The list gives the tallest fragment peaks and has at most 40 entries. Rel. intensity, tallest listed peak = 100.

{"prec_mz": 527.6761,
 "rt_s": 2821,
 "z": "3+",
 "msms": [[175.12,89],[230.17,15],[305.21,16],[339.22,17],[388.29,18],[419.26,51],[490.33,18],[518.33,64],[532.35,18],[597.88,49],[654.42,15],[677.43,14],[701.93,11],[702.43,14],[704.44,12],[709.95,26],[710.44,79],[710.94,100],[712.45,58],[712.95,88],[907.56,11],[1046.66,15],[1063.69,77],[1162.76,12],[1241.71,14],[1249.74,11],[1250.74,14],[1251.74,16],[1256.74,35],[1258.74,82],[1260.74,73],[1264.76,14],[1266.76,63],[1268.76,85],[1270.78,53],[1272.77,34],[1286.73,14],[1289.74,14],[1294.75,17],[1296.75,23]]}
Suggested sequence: (tmtpro)-NVPFK(tmtpro)IVR [0.99]
Modified residues: a TMTpro tag on the N-terminus and a TMTpro tag on K5
Error: +0.3 ppm
Share of listed intensity explained: 30%
Cleavages seen: 5 of 7
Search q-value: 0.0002
Observed mass: 1580.006 Da
Peak labels: 175.12 is y_1, 305.21 is intact tag, 419.26 is b_1, 490.33 is a_2, 518.33 is b_2, 532.35 is y_6^2+, 597.88 is b_5^2+, 654.42 is b_6^2+, 677.43 is internal PFK(tmtpro), 1046.66 is y_6-NH3, 1063.69 is y_6, 1162.76 is y_7

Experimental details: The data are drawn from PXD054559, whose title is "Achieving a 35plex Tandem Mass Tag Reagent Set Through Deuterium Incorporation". Species sampled: Homo sapiens. The sample: material: cells. Digest: trypsin. Fragmentation type: HCD.